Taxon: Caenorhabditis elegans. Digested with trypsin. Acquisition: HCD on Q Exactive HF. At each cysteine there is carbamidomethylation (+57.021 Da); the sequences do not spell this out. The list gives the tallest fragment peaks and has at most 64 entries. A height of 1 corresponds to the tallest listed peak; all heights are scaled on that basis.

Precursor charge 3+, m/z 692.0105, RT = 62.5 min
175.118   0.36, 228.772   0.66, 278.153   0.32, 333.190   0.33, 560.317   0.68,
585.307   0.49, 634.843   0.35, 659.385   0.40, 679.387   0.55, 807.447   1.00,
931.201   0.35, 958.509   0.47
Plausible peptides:
#1 LRKPS[+79.9663]DQPNGNQVQVGTR - fairly confident
Monoisotopic mass: 2073.0117 Da
Cleavages seen: 6 of 17
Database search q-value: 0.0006
Protein match: cGMP-dependent protein kinase egl-4 (egl-4, O76360)
Protein's organism: Caenorhabditis elegans
Neutral mass: 2073.010 Da
What each peak is: b7-H3PO4 at 807.447, y5 at 560.317, b6-H3PO4 at 679.387, y11^2 at 585.307, y9 at 958.509, y6 at 659.385, y1 at 175.118, y3 at 333.190